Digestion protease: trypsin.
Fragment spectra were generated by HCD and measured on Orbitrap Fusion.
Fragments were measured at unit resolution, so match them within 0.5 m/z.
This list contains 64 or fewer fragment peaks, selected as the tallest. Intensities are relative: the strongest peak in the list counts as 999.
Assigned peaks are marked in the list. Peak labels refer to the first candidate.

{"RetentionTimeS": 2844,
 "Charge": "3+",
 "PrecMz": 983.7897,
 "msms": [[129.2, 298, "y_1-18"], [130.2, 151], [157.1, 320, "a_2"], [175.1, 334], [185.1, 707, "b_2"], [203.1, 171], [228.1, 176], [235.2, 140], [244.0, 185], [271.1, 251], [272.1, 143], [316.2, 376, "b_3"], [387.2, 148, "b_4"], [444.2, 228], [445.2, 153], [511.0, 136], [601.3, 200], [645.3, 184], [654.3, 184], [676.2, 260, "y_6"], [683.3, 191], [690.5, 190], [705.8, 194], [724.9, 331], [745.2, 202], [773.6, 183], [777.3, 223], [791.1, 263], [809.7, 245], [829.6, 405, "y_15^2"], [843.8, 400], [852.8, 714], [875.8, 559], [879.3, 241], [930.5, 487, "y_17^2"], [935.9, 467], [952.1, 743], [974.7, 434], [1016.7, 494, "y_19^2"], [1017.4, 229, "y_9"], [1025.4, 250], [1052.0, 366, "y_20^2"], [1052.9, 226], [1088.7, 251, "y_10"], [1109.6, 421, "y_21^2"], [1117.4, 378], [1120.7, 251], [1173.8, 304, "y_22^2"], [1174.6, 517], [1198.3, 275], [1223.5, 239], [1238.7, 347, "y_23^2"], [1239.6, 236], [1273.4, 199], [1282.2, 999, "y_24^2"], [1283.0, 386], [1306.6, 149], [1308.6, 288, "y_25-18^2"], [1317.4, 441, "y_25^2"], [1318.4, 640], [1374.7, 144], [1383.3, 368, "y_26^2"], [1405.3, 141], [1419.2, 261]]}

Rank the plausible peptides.
IAMASEEDAGDSDNRNGQALLDLQSNSK
ID confidence: 99%

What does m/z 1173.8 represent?
The ion observed at m/z 1173.8 is y_22^2. It represents the last 22 residues (EDAGDSDNRNGQALLDLQSNSK), charge 2+.